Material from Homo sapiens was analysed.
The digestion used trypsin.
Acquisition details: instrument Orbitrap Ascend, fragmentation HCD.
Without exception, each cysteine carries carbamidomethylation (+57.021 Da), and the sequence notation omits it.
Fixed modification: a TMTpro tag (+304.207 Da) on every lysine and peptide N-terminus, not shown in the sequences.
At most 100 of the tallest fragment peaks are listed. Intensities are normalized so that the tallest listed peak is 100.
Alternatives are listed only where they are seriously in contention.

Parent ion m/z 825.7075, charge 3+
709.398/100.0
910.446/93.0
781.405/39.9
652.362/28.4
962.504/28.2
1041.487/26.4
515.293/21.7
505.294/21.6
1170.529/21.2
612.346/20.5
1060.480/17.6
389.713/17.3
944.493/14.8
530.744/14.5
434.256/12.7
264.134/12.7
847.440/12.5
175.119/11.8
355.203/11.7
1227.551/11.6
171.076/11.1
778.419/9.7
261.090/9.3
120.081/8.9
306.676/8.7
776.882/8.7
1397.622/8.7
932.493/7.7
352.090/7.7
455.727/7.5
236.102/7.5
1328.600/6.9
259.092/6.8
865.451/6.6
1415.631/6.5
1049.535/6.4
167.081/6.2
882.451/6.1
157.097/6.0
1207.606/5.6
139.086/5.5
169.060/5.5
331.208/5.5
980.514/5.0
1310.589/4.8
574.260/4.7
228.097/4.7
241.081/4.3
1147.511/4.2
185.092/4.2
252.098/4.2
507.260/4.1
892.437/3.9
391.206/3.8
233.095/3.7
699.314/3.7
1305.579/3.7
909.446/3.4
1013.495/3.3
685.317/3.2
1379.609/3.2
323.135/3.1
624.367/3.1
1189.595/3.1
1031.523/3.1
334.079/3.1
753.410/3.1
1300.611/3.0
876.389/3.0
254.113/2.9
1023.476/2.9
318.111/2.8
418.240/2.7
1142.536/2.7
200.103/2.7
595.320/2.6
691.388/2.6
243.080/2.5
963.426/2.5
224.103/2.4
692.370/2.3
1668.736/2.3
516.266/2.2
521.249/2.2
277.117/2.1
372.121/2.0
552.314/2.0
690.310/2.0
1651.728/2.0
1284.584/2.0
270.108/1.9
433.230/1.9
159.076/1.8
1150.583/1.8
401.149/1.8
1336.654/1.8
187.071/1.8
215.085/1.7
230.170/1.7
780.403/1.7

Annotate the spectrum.
- 175.12: y(1) +R
- 331.21: y(3) +GV
- 418.24: y(4) +S
- 515.29: y(5) +P
- 612.35: y(6) +P
- 306.68: y(6)^2
- 709.40: y(7) +P
- 355.20: y(7)^2
- 876.39: y(8) +S(+79.97)
- 963.43: y(9) +S
- 1060.48: y(10) +P
- 530.74: y(10)^2
- 1147.51: y(11) +S
- 574.26: y(11)^2
- 1305.58: y(13) +GT
- 434.26: b(1) +E
- 505.29: b(2) +A
- 652.36: b(3) +F
- 781.41: b(4) +E
- 910.45: b(5) +E
- 1041.49: b(6) +M
- 1170.53: b(7) +E
- 1227.55: b(8) +G
- 1328.60: b(9) +T
- 1415.63: b(10) +S
- 595.32: y(6)-NH3
- 691.39: y(7)-H2O
- 692.37: y(7)-NH3
- 778.42: y(8)-H3PO4
- 389.71: y(8)-H3PO4^2
- 865.45: y(9)-H3PO4
- 433.23: y(9)-H3PO4^2
- 962.50: y(10)-H3PO4
- 1049.54: y(11)-H3PO4
- 1150.58: y(12)-H3PO4
- 1207.61: y(13)-H3PO4
- 1336.65: y(14)-H3PO4
- 892.44: b(5)-H2O
- 1023.48: b(6)-H2O
- 1310.59: b(9)-H2O
- 1397.62: b(10)-H2O
- 1668.74: b(13)-H3PO4
- 624.37: a(3)
- 753.41: a(4)
- 882.45: a(5)
- 1013.50: a(6)
- 1142.54: a(7)
- 1300.61: a(9)
- 157.10: int GV
- 159.08: int GT
- 167.08: int SP-H2O
- 169.06: int EG-H2O
- 185.09: int SP
- 187.07: int EG
- 233.10: int EM-CO
- 241.08: int EE-H2O
- 243.08: int EM-H2O
- 259.09: int EE
- 261.09: int EM
- 277.12: int FE
- 318.11: int MEG
- 334.08: int PSS(+79.97)-H2O
- 352.09: int PSS(+79.97)
- 120.08: F immonium

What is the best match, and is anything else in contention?
EAFEEMEGTSPSS(+79.97)PPPSGVR (confidence 0.98)